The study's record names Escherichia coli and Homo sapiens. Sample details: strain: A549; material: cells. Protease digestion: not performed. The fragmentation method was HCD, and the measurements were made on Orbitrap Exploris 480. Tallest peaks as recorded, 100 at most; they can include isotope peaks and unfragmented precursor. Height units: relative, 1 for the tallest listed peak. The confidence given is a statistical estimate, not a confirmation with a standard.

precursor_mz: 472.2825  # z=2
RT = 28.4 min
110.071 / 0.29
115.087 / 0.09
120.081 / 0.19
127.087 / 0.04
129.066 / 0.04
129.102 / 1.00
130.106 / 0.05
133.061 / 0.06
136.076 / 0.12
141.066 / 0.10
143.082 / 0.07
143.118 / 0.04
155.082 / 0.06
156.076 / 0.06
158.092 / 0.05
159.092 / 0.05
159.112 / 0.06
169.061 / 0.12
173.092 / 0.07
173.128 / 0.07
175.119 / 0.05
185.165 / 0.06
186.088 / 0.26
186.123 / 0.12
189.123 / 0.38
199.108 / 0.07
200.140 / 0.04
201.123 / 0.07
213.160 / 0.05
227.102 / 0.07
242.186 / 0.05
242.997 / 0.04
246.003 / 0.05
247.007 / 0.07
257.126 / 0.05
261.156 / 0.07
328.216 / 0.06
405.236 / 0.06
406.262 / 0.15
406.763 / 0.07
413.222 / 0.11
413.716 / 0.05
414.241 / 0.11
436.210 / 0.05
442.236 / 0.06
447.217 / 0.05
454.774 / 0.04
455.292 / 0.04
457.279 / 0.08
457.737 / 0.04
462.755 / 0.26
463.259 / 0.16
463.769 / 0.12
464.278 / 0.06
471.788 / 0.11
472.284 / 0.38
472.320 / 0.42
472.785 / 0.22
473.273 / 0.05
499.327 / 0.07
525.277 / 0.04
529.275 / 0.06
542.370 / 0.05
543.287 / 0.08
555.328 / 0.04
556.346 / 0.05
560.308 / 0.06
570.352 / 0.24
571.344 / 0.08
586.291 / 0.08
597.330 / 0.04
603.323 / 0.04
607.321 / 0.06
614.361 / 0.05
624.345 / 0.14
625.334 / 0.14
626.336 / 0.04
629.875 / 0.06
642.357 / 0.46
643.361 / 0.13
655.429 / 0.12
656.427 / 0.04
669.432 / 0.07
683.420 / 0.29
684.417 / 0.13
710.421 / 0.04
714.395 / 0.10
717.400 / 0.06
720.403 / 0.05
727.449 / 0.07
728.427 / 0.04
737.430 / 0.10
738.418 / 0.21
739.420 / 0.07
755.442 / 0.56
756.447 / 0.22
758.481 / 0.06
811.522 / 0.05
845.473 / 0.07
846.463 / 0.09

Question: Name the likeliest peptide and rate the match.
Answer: ANAGKTVIVA
ID confidence: secure
Also possible: -

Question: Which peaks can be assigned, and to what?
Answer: y2 at 189.12; y8 at 758.48; b2 at 186.09; b3 at 257.13; b5 at 442.24; b6 at 543.29; b7 at 642.36; b8 at 755.44; y7-H2O at 669.43; b2-NH3 at 169.06; b6-H2O at 525.28; b7-H2O at 624.35; b7-NH3 at 625.33; b8-H2O at 737.43; b8-NH3 at 738.42; a2 at 158.09; a7 at 614.36; a8 at 727.45; prec-NH3++ at 463.77; prec++ at 472.28; prec++ isotope at 472.79; b7-NH3 isotope at 626.34; b7 isotope at 643.36; b8-NH3 isotope at 739.42; b8 isotope at 756.45

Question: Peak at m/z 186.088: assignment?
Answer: The m/z 186.088 peak is b2, meaning the first 2 residues (AN), charge 1+.

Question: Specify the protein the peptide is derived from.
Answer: Thymidine kinase, cytosolic (TK1, P04183, Homo sapiens), residues 113 to 122.

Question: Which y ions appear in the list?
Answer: y2 and y8.

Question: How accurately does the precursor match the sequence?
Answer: The m/z should be 472.2822 in theory, so the error is +0.7 ppm.